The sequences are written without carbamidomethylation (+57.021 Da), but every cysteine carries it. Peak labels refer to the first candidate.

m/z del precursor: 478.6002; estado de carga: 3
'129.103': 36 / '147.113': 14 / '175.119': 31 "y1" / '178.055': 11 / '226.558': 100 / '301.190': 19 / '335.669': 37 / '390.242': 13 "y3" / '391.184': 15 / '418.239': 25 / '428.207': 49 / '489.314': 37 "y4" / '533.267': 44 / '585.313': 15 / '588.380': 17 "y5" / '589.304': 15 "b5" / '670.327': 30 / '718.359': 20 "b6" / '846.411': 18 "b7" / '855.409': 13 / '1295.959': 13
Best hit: RPYTAEQVVSKR - secure, 99%
PTMs: none | Molecular formula: C62H104N20O19 | Explained intensity: 26% | Bonds covered: 6 of 11

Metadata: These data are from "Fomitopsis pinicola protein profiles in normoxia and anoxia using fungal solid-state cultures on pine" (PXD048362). The sample comes from Fomitopsis pinicola. Enzymatic digestion was performed using trypsin. Source instrument: Orbitrap Exploris 480.